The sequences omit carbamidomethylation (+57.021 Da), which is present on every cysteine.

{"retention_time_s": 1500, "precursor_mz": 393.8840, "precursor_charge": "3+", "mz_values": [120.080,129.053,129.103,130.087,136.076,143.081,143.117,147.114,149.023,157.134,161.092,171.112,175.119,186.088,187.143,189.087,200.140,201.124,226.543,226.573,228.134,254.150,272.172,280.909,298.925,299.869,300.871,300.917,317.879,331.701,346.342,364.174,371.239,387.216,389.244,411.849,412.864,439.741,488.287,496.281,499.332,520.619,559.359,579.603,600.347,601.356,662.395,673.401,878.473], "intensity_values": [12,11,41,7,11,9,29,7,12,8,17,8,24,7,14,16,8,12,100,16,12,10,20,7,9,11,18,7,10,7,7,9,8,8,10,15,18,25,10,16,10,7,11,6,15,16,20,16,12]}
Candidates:
- STLSEYKVPR	0.99
Elemental formula: C52H86N14O17
Calculated mass: 1178.6295 Da
Precursor error: +0.5 ppm
Explained intensity: 28%
Protein: Alcohol dehydrogenase IV (DAEQUDRAFT_728062, A0A165PII0)
Protein positions: 348-357
Residues whose order the peaks leave open: S1-T2, S4-E5
Marked peaks: 175.119 [y1], 272.172 [y2], 371.239 [y3], 499.332 [y4], 662.395 [y5], 331.701 [y5++], 878.473 [y7], 439.741 [y7++], 496.281 [y8++], 189.087 [b2], 387.216 [y6-H2O++], 161.092 [a2], 488.287 [YKVP internal], 136.076 [imm(Y)]

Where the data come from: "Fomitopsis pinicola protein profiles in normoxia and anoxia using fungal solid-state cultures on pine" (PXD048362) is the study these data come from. The sample analysed here came from Fomitopsis pinicola. The peptides come from proteins digested with trypsin. The spectra were recorded on Orbitrap Exploris 480.